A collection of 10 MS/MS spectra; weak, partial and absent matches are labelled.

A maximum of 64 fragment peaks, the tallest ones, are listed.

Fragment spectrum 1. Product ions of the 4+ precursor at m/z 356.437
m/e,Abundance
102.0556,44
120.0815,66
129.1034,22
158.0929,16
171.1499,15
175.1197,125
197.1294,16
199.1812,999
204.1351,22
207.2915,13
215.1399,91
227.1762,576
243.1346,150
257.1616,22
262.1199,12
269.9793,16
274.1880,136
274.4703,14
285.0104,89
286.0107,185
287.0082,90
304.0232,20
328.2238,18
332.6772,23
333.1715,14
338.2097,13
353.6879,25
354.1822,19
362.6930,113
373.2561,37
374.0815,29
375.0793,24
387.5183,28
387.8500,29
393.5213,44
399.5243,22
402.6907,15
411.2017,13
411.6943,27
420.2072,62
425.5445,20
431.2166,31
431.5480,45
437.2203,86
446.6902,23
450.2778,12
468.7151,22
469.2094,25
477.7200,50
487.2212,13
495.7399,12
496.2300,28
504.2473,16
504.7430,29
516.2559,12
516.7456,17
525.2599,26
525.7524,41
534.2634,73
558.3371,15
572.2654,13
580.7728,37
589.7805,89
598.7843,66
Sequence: IIELDDKGQVVR, carrying a calcium ion in place of two protons (+37.947 Da) at an undetermined site
Confidence: 90%
Annotated peaks: imm E (102.0556) | y(1)-NH3 (158.0929) | y(1) (175.1197) | a(2) (199.1812) | int IE-CO (215.1399) | b(2) (227.1762) | int IE (243.1346) | y(2)-NH3 (257.1616) | y(2) (274.1880) | a(3) (328.2238) | b(3)-H2O (338.2097) | y(3) (373.2561) | y(10)+++ (399.5243) | y(7)-H2O++ (411.2017) | y(7)-NH3++ (411.6943) | y(7)++ (420.2072) | y(11)+++ (437.2203) | y(8)-H2O++ (468.7151) | y(8)-NH3++ (469.2094) | y(8)++ (477.7200) | y(9)-H2O++ (525.2599) | y(9)++ (534.2634) | y(5) (558.3371) | y(10)-H2O++ (589.7805) | y(10)++ (598.7843)

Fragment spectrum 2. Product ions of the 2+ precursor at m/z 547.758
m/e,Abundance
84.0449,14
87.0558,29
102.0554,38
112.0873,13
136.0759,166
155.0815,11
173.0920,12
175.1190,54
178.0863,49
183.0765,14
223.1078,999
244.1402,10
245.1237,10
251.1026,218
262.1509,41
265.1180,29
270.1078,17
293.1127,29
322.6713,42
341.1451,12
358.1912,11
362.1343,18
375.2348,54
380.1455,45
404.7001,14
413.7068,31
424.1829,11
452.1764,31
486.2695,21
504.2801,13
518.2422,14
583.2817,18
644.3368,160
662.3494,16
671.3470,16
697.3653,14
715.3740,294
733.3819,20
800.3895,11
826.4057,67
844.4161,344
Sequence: SYEAGT[-18.0106]EISR
Confidence: 80%
Close rivals: SYEAGTE[-18.0106]ISR - 10%
Localization is not certain.
Annotated peaks, taking the likeliest candidate: imm E-H2O (84.0449) | imm E (102.0554) | imm R-NH3 (112.0873) | imm Y (136.0759) | y(1) (175.1190) | a(2) (223.1078) | y(2)-H2O (244.1402) | y(2)-NH3 (245.1237) | b(2) (251.1026) | y(2) (262.1509) | int YE-CO (265.1180) | int GT[-18.0106]E (270.1078) | int YE (293.1127) | y(6)++ (322.6713) | int EAGT[-18.0106] (341.1451) | y(7)++ (358.1912) | b(3)-H2O (362.1343) | y(3) (375.2348) | b(3) (380.1455) | y(8)-H2O++ (413.7068) | y(4)-H2O (486.2695) | y(4) (504.2801) | y(6) (644.3368) | y(7)-H2O (697.3653) | y(7) (715.3740) | y(8)-H2O (826.4057) | y(8) (844.4161)

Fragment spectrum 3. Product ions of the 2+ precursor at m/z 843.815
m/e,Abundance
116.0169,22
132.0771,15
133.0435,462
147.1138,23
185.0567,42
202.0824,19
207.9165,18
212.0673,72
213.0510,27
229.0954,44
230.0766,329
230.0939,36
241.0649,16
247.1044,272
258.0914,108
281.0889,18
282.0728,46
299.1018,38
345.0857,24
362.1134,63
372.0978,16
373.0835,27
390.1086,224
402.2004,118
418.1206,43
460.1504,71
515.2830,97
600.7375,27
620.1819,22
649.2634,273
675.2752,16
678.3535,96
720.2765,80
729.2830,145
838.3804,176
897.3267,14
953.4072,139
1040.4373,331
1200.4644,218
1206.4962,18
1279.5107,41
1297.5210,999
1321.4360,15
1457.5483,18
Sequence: DNC[+57.0215]PC[+57.0215]SDC[+57.0215]YLD[-18.0106]SAK
Confidence: 70%
Close rivals: DNC[+57.0215]PC[+57.0215]SDC[+57.0215]YLDS[-18.0106]AK - 15%
Localization is not certain.
Annotated peaks, taking the likeliest candidate: imm C(cam) (133.0435) | y(1) (147.1138) | int D[-18.0106]S (185.0567) | a(2) (202.0824) | b(2)-H2O (212.0673) | b(2)-NH3 (213.0510) | b(2) (230.0766) | int C[+57.0215]P-CO (230.0939) | int C[+57.0215]P (258.0914) | a(3) (362.1134) | b(3)-H2O (372.0978) | b(3)-NH3 (373.0835) | b(3) (390.1086) | y(4) (402.2004) | int C[+57.0215]PC[+57.0215] (418.1206) | int PC[+57.0215]SD (460.1504) | y(5) (515.2830) | y(10)++ (600.7375) | int PC[+57.0215]SDC[+57.0215] (620.1819) | y(11)++ (649.2634) | y(6) (678.3535) | y(12)-H2O++ (720.2765) | y(12)++ (729.2830) | y(7) (838.3804) | y(8) (953.4072) | y(9) (1040.4373) | y(10) (1200.4644) | y(11)-H2O (1279.5107) | y(11) (1297.5210) | y(12) (1457.5483)

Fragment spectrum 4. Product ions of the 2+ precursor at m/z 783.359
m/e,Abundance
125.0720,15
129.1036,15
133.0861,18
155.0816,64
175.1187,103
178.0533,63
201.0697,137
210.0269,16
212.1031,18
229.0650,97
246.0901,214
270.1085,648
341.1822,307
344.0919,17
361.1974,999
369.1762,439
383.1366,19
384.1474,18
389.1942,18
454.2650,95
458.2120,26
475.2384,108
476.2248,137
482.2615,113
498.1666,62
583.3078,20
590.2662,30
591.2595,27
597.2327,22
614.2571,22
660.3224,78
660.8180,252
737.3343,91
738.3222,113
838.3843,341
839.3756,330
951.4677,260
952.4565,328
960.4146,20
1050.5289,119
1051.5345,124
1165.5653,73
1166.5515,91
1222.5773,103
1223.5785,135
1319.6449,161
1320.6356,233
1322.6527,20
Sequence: MNPGDVITFDN[+0.9840]WR
Confidence: 98%
Annotated peaks: int PG (155.0816) | y(1) (175.1187) | int NP (212.1031) | b(2)-NH3 (229.0650) | b(2) (246.0901) | int PGD (270.1085) | y(2) (361.1974) | int PGDV (369.1762) | b(4)-NH3 (383.1366) | y(3) (476.2248) | int PGDVI (482.2615) | b(5)-NH3 (498.1666) | int PGDVIT (583.3078) | y(4) (591.2595) | b(6)-NH3 (597.2327) | b(6) (614.2571) | y(11)++ (660.8180) | y(5) (738.3222) | y(6) (839.3756) | y(7) (952.4565) | y(8) (1051.5345) | y(9) (1166.5515) | y(10) (1223.5785) | y(11) (1320.6356)

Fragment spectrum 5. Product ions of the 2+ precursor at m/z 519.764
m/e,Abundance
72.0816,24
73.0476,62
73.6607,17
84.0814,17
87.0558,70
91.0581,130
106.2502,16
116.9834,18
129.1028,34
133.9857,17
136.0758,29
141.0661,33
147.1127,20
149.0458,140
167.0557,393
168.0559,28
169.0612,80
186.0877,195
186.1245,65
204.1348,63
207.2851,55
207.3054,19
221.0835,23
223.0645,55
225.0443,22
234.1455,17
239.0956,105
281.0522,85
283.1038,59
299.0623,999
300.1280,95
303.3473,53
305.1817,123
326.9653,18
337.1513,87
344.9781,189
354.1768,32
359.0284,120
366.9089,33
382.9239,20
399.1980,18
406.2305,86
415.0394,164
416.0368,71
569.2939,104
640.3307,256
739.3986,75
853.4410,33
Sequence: ANNVAYTTGK
Confidence: 99%
Annotated peaks: imm V (72.0816) | imm K-NH3 (84.0814) | imm N (87.0558) | y(1)-H2O (129.1028) | imm Y (136.0758) | y(1) (147.1127) | b(2)-NH3 (169.0612) | b(2) (186.0877) | y(2)-H2O (186.1245) | y(2) (204.1348) | b(3)-NH3 (283.1038) | b(3) (300.1280) | y(3) (305.1817) | b(4) (399.1980) | y(4) (406.2305) | y(5) (569.2939) | y(6) (640.3307) | y(7) (739.3986) | y(8) (853.4410)

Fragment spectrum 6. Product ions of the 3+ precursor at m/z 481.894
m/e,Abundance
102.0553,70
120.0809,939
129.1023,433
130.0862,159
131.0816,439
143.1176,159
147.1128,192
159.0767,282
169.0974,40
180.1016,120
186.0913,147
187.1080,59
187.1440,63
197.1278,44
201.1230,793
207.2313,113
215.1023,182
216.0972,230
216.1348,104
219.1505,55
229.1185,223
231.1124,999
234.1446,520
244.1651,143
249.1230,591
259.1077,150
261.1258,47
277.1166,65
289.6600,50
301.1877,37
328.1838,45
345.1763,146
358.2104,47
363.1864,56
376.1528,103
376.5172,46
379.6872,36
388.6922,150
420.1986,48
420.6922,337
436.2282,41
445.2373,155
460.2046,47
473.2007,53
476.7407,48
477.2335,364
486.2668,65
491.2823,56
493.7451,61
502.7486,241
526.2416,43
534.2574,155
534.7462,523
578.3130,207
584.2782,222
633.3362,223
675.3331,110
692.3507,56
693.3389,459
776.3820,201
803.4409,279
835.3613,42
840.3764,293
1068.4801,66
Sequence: EFVDLM[+15.9949]N[+0.9840]SKESK
Confidence: 99%
Annotated peaks: a(1) (102.0553) | imm F (120.0809) | y(1)-H2O (129.1023) | y(1)-NH3 (130.0862) | y(1) (147.1128) | int VD-CO (187.1080) | int DL-CO (201.1230) | int VD (215.1023) | y(2)-H2O (216.1348) | int DL (229.1185) | y(2) (234.1446) | a(2) (249.1230) | b(2)-H2O (259.1077) | int LM[+15.9949] (261.1258) | b(2) (277.1166) | y(5)++ (289.6600) | int VDL (328.1838) | y(3)-H2O (345.1763) | y(3) (363.1864) | int DLM[+15.9949] (376.1528) | y(7)-CH4SO++ (388.6922) | y(7)++ (420.6922) | y(8)-CH4SO++ (445.2373) | int N[+0.9840]SKE (460.2046) | b(4)-H2O (473.2007) | y(8)++ (477.2335) | y(4) (491.2823) | y(9)-CH4SO++ (502.7486) | y(9)++ (534.7462) | y(5) (578.3130) | y(10)++ (584.2782) | y(6)-H2O (675.3331) | y(6) (693.3389) | y(7)-CH4SO (776.3820) | y(7) (840.3764) | y(9) (1068.4801)

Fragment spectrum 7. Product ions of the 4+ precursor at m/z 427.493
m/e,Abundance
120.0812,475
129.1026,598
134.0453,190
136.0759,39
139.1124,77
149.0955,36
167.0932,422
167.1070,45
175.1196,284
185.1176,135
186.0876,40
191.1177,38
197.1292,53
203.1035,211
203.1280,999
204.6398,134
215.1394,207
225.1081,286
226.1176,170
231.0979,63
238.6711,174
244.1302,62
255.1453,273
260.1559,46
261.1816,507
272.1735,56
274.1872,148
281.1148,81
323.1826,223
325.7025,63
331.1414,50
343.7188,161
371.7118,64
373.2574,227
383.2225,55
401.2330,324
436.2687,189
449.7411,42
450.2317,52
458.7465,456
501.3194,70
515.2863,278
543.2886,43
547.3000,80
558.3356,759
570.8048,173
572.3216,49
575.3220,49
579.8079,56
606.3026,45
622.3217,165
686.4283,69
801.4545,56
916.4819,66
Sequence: [+57.0215]-HKIIELDDKGQVVR
Confidence: 40%
Close rivals: HK[+57.0215]IIELDDKGQVVR - 20%; H[+57.0215]KIIELDDKGQVVR - 10%; other - 30%
Localization is not certain.
Annotated peaks, taking the likeliest candidate: a(1) (167.0932) | y(1) (175.1196) | int GQ (186.0876) | int DK (244.1302) | y(2) (274.1872) | b(2) (323.1826) | y(6)++ (343.7188) | y(3) (373.2574) | y(7)++ (401.2330) | b(3) (436.2687) | y(8)-H2O++ (449.7411) | y(8)-NH3++ (450.2317) | y(8)++ (458.7465) | y(4) (501.3194) | y(9)++ (515.2863) | y(5) (558.3356) | y(10)-H2O++ (570.8048) | b(9)++ (575.3220) | y(10)++ (579.8079) | y(6) (686.4283) | y(7) (801.4545) | y(8) (916.4819)

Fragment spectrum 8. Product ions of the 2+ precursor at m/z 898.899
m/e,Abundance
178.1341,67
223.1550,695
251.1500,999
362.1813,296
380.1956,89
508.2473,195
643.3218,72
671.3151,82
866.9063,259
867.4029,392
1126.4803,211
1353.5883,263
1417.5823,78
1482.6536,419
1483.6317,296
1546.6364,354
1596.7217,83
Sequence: HLEGAYADW[+31.9898]DVVM[+15.9949]SR
Confidence: 30%
Close rivals: other - 70%
Annotated peaks: a(2) (223.1550) | b(2) (251.1500) | b(3)-H2O (362.1813) | b(3) (380.1956) | b(5) (508.2473) | a(6) (643.3218) | b(6) (671.3151) | y(9) (1126.4803) | y(12) (1417.5823) | y(13)-CH4SO (1482.6536) | y(13) (1546.6364)

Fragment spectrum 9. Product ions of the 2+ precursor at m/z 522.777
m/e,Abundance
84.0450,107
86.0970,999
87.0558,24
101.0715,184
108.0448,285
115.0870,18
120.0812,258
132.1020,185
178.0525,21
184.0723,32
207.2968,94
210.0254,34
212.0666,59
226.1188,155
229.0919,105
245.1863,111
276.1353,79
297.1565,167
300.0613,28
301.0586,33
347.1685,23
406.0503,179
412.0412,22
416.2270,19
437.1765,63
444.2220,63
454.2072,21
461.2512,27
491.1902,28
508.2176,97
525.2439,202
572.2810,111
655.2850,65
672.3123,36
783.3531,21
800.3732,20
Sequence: NNPQAFQIL
Confidence: 99%
Annotated peaks: imm Q-NH3 (84.0450) | imm L/I (86.0970) | a(1) (87.0558) | imm Q (101.0715) | imm F (120.0812) | y(1) (132.1020) | b(2)-NH3 (212.0666) | int PQ (226.1188) | b(2) (229.0919) | y(2) (245.1863) | int FQ (276.1353) | int PQA (297.1565) | b(4)-NH3 (437.1765) | int PQAF (444.2220) | b(4) (454.2072) | b(5)-NH3 (508.2176) | b(5) (525.2439) | int PQAFQ (572.2810) | b(6)-NH3 (655.2850) | b(6) (672.3123) | b(7)-NH3 (783.3531) | b(7) (800.3732)

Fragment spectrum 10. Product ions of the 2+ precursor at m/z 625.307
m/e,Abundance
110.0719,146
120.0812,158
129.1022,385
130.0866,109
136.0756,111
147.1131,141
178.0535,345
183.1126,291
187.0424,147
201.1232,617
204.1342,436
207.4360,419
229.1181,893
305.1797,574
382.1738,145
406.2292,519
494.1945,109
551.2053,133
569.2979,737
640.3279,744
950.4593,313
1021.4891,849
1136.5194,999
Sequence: IDAN[-17.0265]NVAYTTGK
Confidence: 35%
Close rivals: IDANN[-17.0265]VAYTTGK - 35%; other - 30%
Localization is not certain.
Annotated peaks, taking the likeliest candidate: y(1)-H2O (129.1022) | y(1)-NH3 (130.0866) | imm Y (136.0756) | y(1) (147.1131) | a(2) (201.1232) | y(2) (204.1342) | b(2) (229.1181) | y(3) (305.1797) | int AN[-17.0265]NV (382.1738) | y(4) (406.2292) | b(5)-NH3 (494.1945) | y(5) (569.2979) | y(6) (640.3279) | y(9) (950.4593) | y(10) (1021.4891) | y(11) (1136.5194)

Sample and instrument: Source species: Homo sapiens. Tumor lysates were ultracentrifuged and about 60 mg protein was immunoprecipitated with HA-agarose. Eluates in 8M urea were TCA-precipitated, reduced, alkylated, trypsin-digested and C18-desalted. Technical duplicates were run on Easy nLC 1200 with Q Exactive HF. Recorded for this sample: material: cell-derived xenograft tumor; extract: HA-agarose immunoprecipitate, tryptic digest. The protease used was trypsin. Acquisition: HCD on Q Exactive HF.